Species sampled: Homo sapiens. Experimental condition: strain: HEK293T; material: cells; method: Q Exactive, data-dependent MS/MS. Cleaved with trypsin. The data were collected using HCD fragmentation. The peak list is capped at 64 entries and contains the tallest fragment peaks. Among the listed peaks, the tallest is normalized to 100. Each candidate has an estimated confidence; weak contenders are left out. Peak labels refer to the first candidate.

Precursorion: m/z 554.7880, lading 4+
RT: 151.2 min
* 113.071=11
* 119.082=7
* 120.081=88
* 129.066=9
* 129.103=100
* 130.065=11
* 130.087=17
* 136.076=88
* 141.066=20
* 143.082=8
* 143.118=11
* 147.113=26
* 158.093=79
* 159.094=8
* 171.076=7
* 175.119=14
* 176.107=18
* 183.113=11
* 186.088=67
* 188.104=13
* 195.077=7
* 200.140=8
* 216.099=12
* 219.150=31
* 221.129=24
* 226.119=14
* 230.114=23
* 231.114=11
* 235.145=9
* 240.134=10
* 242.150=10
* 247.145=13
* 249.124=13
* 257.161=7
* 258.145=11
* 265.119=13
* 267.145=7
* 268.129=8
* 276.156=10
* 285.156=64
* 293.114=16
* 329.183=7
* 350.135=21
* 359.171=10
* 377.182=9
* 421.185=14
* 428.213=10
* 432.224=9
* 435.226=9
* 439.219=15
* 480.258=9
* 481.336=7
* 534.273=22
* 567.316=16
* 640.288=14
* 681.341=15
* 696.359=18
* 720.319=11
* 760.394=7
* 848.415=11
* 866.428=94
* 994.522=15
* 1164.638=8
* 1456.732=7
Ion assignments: 147.113 -> y(1)+, 276.156 -> y(2)+, 439.219 -> y(3)+, 567.316 -> y(4)+, 866.428 -> y(7)+, 994.522 -> y(8)+, 1164.638 -> y(10)+, 1456.732 -> y(12)+, 186.088 -> b(2)+, 285.156 -> b(3)+, 432.224 -> b(4)+, 760.394 -> b(7)+, 129.103 -> y(1)-H2O+, 130.087 -> y(1)-NH3+, 258.145 -> y(2)-H2O+, 848.415 -> y(7)-H2O+, 267.145 -> b(3)-H2O+, 268.129 -> b(3)-NH3+, 158.093 -> a(2)+, 257.161 -> a(3)+, 219.150 -> int(VF-CO), 221.129 -> int(FT-CO), 230.114 -> int(TQ), 231.114 -> int(FT-H2O), 247.145 -> int(VF), 249.124 -> int(FT), 265.119 -> int(YE-CO), 293.114 -> int(YE), 329.183 -> int(TQV), 350.135 -> int(YEG), 359.171 -> int(FTQ-H2O), 377.182 -> int(FTQ), 428.213 -> int(KPSD), 720.319 -> int(PSDKYE), 120.081 -> immonium F, 136.076 -> immonium Y
Assignment: NAVFTQVYEGLKPSDKYEK (high)
Modifications: none; Monoisotopic mass: 2215.1161 Da; Mass error: +3.1 ppm; Share of listed intensity explained: 75%; Organism: Homo sapiens; Precursor neutral mass: 2215.123 Da; Residues the ladder does not order: N1-A2, T5-V7, Y8-E9, G10-L11, P13-D15